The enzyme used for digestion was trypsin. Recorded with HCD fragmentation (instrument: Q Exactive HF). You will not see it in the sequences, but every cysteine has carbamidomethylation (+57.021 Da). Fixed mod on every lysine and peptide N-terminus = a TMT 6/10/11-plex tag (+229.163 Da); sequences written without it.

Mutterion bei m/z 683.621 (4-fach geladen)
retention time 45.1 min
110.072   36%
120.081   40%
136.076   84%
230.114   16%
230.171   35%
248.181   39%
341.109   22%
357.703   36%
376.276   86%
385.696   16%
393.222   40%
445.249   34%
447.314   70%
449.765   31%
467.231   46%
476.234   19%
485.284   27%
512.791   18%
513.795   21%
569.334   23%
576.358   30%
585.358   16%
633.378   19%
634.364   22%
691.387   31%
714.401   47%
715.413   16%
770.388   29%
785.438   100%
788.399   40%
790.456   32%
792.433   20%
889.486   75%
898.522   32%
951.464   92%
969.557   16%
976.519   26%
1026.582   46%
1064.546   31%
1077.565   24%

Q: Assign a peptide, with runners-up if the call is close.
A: QVQEAIAGISSAAQATSPTDEAK (prob. 99%)

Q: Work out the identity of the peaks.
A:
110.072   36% ?
120.081   40% ?
136.076   84% ?
230.114   16% int(SAA)
230.171   35% cleaved tag
248.181   39% ?
341.109   22% ?
357.703   36% ?
376.276   86% y1
385.696   16% ?
393.222   40% ?
445.249   34% y6^2
447.314   70% y2
449.765   31% ?
467.231   46% ?
476.234   19% ?
485.284   27% ?
512.791   18% ?
513.795   21% ?
569.334   23% ?
576.358   30% y3
585.358   16% b3
633.378   19% ?
634.364   22% ?
691.387   31% y4
714.401   47% b4
715.413   16% ?
770.388   29% ?
785.438   100% b5
788.399   40% y14-NH3^2
790.456   32% ?
792.433   20% y5
889.486   75% y6
898.522   32% b6
951.464   92% ?
969.557   16% b7
976.519   26% y7
1026.582   46% b8
1064.546   31% ?
1077.565   24% y8